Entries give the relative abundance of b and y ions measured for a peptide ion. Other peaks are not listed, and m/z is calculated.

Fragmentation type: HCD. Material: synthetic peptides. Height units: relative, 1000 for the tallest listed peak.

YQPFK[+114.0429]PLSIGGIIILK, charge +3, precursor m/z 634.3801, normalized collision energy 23
(292.129,340) b2
(413.792,10) y8^2
(494.766,10) b7^2
(538.282,10) b8^2
(562.376,30) y11^2
(594.824,10) b9^2
(656.471,20) y6
(683.445,20) y12^2
(713.492,90) y7
(778.388,10) b5
(805.506,1000) y14^2
(826.576,20) y8
(913.608,40) y9
(1123.745,30) y11

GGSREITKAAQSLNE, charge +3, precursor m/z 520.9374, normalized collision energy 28
(148.060,650) y1
(262.103,660) y2
(351.182,20) b7^2
(375.187,20) y3
(415.230,30) b8^2
(450.749,70) b9^2
(462.219,20) y4
(486.267,170) b10^2
(487.226,40) b5
(550.296,390) b11^2
(593.812,1000) b12^2
(600.310,260) b6
(602.314,40) y11^2
(650.354,420) b13^2
(701.358,250) b7
(707.376,460) b14^2
(829.453,60) b8
(900.490,30) b9
(971.527,20) b10
(1099.585,10) b11

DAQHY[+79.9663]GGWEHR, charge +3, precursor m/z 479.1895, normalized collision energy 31
(156.593,160) y2^2
(175.119,750) y1
(187.071,320) b2
(312.178,950) y2
(314.154,90) y4^2
(342.664,30) y5^2
(371.175,40) y6^2
(441.220,800) y3
(452.189,110) b4
(492.690,270) y7^2
(561.219,1000) y8^2
(627.300,180) y4
(660.767,120) y10^2
(684.321,120) y5
(695.219,50) b5
(741.343,340) y6
(752.240,110) b6
(809.261,480) b7
(984.372,250) y7
(995.341,160) b8
(1124.383,30) b9

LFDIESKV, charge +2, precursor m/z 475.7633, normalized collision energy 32
(118.086,50) y1
(246.181,330) y2
(261.160,280) b2
(333.213,580) y3
(376.187,350) b3
(419.221,20) y7^2
(462.256,310) y4
(575.340,340) y5
(690.367,1000) y6
(837.435,610) y7

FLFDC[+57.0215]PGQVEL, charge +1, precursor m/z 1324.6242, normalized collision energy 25
(642.346,1000) y6
(683.286,100) b5
(780.339,40) b6
(802.376,230) y7
(837.360,50) b7
(917.403,60) y8
(965.419,300) b8
(1064.487,600) b9
(1193.530,230) b10

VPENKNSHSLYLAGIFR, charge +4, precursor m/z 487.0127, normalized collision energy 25
(175.119,30) y1
(197.128,20) b2
(218.139,30) y3^2
(246.650,30) y4^2
(282.169,80) y5^2
(322.187,330) y2
(326.171,10) b3
(338.711,20) y6^2
(423.879,30) b11^3
(435.271,120) y3
(461.574,20) b12^3
(492.293,920) y4
(497.241,20) b9^2
(553.783,150) b10^2
(563.330,520) y5
(615.992,60) y16^3
(635.315,1000) b11^2
(676.414,40) y6
(691.857,620) b12^2
(727.375,90) b13^2
(755.886,160) b14^2

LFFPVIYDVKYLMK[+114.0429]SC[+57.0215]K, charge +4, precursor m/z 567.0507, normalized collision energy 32
(147.113,90) y1
(261.160,800) b2
(307.143,90) y2
(394.175,280) y3
(408.228,190) b3
(505.281,190) b4
(586.302,320) y8^2
(604.349,230) b5
(619.992,420) y14^3
(635.836,490) y9^2
(636.313,490) y4
(669.014,140) y15^3
(693.349,340) y10^2
(717.433,110) b6
(767.354,380) y5
(774.881,1000) y11^2
(831.423,720) y12^2
(880.438,320) y6
(880.957,330) y13^2
(929.484,390) y14^2
(1043.501,610) y7
(1171.596,170) y8
(1270.665,70) y9

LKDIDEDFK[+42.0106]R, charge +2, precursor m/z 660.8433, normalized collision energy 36
(175.119,170) y1
(242.186,180) b2
(345.224,40) y2
(357.213,260) b3
(470.297,20) b4
(492.293,410) y3
(604.301,160) y9^2
(607.320,170) y4
(736.362,400) y5
(851.389,480) y6
(964.473,400) y7
(1079.500,1000) y8
(1207.595,40) y9